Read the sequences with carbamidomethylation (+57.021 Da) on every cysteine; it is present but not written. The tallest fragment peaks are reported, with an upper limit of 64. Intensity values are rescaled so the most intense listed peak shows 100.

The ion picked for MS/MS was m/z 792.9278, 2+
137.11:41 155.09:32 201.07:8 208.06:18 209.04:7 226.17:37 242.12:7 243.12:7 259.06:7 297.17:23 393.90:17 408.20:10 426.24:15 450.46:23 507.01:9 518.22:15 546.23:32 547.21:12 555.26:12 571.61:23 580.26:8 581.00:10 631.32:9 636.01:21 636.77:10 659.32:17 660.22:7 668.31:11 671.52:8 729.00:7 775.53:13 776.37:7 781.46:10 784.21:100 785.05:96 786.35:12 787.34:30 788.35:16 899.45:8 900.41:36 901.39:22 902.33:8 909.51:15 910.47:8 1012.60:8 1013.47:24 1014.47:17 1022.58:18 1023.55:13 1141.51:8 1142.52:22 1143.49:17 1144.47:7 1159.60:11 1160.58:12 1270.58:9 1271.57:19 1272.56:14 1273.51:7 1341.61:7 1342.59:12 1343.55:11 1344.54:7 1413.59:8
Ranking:
#1 QPAEHLQLLEEAAK(+8.01) (firm, 99%)
Elemental formula: C63[13C]6H113N17[15N]2O23
Calculated mass: 1583.8399 Da
Precursor mass error: +0.7 ppm
Protein's organism: Homo sapiens
Stretches of unproven order: P2-H5, E10-A12
Fragment assignments: 784.21 -> p-18^2, 137.11 -> y1-18, 226.17 -> y2, 900.41 -> b8-17, 546.23 -> b5-17, 155.09 -> y1, 787.34 -> b7-17, 1013.47 -> b9-17, 297.17 -> b3 or y3, 901.39 -> b8-17 iso1, 636.01 -> y11-18^2 or b11-18^2, 1271.57 -> b11-17 or y11-17, 1022.58 -> y9, 208.06 -> b2-18, 1014.47 -> b9-17 iso1, 659.32 -> b6-17, 788.35 -> b7-17 iso1, 909.51 -> y8, 426.24 -> b4 or y4, 1023.55 -> y9 iso1, 555.26 -> y5, 547.21 -> b5-17 iso1, 786.35 -> b7-18, 1159.60 -> b10 or y10, 668.31 -> y6, 408.20 -> b4-18 or y4-18, 781.46 -> y7, 1270.58 -> b11-18, 1012.60 -> b9-18, 1141.51 -> b10-18, 899.45 -> b8-18, 910.47 -> y8 iso1, 1413.59 -> b13-17, 729.00 -> y13^2, 660.22 -> b6-17 iso1

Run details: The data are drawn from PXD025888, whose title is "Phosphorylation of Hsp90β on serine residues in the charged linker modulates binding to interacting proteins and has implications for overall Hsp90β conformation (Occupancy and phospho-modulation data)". The sample was sourced from Homo sapiens. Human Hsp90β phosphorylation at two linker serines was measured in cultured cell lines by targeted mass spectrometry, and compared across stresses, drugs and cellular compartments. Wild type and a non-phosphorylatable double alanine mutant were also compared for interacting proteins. Which instrument? Orbitrap Fusion. Fragment m/z values are accurate only to about 0.5.